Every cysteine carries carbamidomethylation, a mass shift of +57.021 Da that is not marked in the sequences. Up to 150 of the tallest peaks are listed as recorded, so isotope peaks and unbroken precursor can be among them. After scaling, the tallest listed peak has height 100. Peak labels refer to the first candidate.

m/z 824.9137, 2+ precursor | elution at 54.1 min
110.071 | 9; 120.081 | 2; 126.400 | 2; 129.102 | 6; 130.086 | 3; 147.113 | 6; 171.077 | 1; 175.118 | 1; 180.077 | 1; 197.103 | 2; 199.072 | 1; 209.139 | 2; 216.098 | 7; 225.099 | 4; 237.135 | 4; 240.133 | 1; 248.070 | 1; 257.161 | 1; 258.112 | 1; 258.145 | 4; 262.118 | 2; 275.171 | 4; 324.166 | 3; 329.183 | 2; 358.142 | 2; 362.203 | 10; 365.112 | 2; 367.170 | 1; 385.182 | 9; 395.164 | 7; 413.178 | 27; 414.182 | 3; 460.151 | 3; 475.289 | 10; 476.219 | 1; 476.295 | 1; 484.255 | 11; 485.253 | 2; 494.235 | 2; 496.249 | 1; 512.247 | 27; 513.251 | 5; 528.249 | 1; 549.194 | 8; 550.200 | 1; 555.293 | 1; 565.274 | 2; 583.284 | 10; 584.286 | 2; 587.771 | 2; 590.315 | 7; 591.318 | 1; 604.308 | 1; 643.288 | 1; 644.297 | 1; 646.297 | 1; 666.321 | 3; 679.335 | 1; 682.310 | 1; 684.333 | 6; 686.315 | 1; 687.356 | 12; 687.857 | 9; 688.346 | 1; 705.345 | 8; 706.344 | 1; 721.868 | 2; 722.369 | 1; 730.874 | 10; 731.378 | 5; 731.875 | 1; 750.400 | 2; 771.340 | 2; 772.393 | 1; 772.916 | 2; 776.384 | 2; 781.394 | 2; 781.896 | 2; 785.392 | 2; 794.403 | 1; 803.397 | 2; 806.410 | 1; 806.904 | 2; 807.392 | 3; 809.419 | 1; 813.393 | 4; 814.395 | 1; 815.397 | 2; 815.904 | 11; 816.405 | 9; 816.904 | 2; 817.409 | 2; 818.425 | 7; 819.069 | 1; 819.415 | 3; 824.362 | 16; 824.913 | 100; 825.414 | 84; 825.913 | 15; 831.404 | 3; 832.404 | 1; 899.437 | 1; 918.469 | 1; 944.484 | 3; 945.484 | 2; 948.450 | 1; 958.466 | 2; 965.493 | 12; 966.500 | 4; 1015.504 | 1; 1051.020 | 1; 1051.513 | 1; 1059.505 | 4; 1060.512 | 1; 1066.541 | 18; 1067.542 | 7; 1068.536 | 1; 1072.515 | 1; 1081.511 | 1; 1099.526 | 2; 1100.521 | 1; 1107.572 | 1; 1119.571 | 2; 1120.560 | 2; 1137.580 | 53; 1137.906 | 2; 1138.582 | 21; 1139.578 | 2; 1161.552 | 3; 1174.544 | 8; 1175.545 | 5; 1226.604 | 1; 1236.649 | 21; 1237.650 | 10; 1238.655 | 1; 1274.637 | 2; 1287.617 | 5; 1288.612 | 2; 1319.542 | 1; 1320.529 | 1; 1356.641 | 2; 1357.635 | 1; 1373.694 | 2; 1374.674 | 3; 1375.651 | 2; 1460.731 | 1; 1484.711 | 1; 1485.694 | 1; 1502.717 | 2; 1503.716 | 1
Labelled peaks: immonium H at 110.071 | immonium F at 120.081 | y1-H2O+ at 129.102 | y1-NH3+ at 130.086 | y1+ at 147.113 | b2-H2O+ at 171.077 | int SH-CO at 197.103 | int HV-CO at 209.139 | int SQ at 216.098 | int SH at 225.099 | int HV at 237.135 | y2-H2O+ at 257.161 | b3-H2O+ at 258.112 | y2-NH3+ at 258.145 | y2+ at 275.171 | int SHV at 324.166 | int LSQ at 329.183 | y3+ at 362.203 | a4+ at 385.182 | b4-H2O+ at 395.164 | b4+ at 413.178 | b4+ M+1 at 414.182 | y4+ at 475.289 | y4+ M+1 at 476.295 | a5+ at 484.255 | a5+ M+1 at 485.253 | b5-H2O+ at 494.235 | b5+ at 512.247 | b5+ M+1 at 513.251 | a6+ at 555.293 | b6-H2O+ at 565.274 | b6+ at 583.284 | b6+ M+1 at 584.286 | b11++ at 587.771 | y5+ at 590.315 | y5+ M+1 at 591.318 | b7-H2O+ at 666.321 | b7+ at 684.333 | y12++ at 687.356 | y12++ M+1 at 687.857 | y6+ at 705.345 | y6+ M+1 at 706.344 | y13-H2O++ at 721.868 | y13-H2O++ M+1 at 722.369 | y13++ at 730.874 | y13++ M+1 at 731.378 | y13++ M+2 at 731.875 | y14-H2O++ at 772.393 | y14++ at 781.394 | y14++ M+1 at 781.896 | b8-H2O+ at 813.393 | b8-H2O+ M+1 at 814.395 | precursor-H2O++ at 815.904 | precursor-H2O++ M+1 at 816.405 | precursor-H2O++ M+2 at 816.904 | precursor-H2O++ M+3 at 817.409 | y7+ at 818.425 | precursor++ at 824.913 | precursor++ M+1 at 825.414 | precursor++ M+2 at 825.913 | b8+ at 831.404 | b8+ M+1 at 832.404 | b9+ at 944.484 | b9+ M+1 at 945.484 | y8+ at 965.493 | y8+ M+1 at 966.500 | b10+ at 1059.505 | b10+ M+1 at 1060.512 | y9+ at 1066.541 | y9+ M+1 at 1067.542 | y9+ M+2 at 1068.536 | y10-H2O+ at 1119.571 | y10-NH3+ at 1120.560 | y10+ at 1137.580 | y10+ M+1 at 1138.582 | y10+ M+2 at 1139.578 | b11+ at 1174.544 | b11+ M+1 at 1175.545 | y11+ at 1236.649 | y11+ M+1 at 1237.650 | y11+ M+2 at 1238.655 | b12+ at 1287.617 | b12+ M+1 at 1288.612 | b13-H2O+ at 1356.641 | b13-H2O+ M+1 at 1357.635 | y12+ at 1373.694 | y13+ at 1460.731 | b14-H2O+ at 1484.711 | b14-NH3+ at 1485.694 | b14+ at 1502.717 | b14+ M+1 at 1503.716
Plausible peptides: {"STSHVATFLDDLSQK": "confident"}
Mods: none | Formula: C71H113N19O26 | Precursor error: +1.5 ppm | Share of listed intensity explained: 86% | Bond coverage: 14 of 14 | Protein's organism: Mus musculus | Order not fixed by the main ion series: none

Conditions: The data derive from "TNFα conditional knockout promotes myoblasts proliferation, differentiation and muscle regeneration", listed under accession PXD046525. The sample derives from Mus musculus. Experimental condition: material: primary myoblasts; genotype: floxed control (Tnf flox); time: 2 days differentiation; extract: cytoplasmic protein fraction. Peptides were produced with trypsin as the protease. The measurements used Orbitrap Exploris 480 as the mass spectrometer and HCD for fragmentation.